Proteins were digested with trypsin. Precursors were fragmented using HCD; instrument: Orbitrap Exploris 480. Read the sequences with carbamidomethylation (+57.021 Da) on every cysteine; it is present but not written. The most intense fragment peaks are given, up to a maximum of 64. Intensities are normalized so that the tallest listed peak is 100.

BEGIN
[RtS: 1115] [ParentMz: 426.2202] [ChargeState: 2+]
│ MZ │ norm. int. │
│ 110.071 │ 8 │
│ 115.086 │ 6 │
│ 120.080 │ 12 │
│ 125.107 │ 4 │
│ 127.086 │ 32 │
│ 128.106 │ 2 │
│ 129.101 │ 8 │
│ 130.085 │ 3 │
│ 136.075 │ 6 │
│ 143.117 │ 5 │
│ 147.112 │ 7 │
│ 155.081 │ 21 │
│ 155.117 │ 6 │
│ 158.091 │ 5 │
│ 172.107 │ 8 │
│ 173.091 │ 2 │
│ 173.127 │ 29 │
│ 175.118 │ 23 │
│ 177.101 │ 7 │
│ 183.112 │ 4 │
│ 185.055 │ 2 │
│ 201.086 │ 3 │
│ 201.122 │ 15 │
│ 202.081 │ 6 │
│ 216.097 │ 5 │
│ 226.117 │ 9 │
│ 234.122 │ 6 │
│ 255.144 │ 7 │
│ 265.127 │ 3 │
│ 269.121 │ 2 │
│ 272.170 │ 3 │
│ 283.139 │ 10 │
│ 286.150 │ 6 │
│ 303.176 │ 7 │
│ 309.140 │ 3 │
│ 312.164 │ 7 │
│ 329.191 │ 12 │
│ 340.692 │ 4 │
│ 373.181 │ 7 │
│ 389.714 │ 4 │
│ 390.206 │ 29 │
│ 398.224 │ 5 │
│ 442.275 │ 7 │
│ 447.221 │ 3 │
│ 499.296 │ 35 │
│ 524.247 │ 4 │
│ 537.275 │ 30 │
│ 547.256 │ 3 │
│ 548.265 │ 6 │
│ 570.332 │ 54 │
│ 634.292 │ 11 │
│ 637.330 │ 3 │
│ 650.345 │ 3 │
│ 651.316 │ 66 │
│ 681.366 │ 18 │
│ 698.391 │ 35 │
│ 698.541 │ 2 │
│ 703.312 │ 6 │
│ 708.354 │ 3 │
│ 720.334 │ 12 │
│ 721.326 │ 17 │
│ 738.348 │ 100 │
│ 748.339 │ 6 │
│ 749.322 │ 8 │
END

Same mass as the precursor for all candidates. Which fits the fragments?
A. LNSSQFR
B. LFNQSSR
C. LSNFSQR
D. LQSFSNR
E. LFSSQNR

The peptide is LSNFSQR (C). Matched b and y ions stand at 3 for A, 2 for B, 7 for C, 2 for D and 2 for E.

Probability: 99%
Fragment ions: 175.118 -> y1; 303.176 -> y2; 390.206 -> y3; 537.275 -> y4; 651.316 -> y5; 738.348 -> y6; 201.122 -> b2; 158.091 -> y1-NH3; 286.150 -> y2-NH3; 373.181 -> y3-NH3; 634.292 -> y5-NH3; 720.334 -> y6-H2O; 721.326 -> y6-NH3; 183.112 -> b2-H2O; 173.127 -> a2; 202.081 -> int(SN); 216.097 -> int(SQ); 120.080 -> imm. F
Likely co-fragmented peptide: GPQAGLGPR/2 at m/z 426.74, with 155.081 -> b2; 272.170 -> y2; 283.139 -> b3; 329.191 -> y3; 442.275 -> y4; 499.296 -> y5; 570.332 -> y6; 698.391 -> y7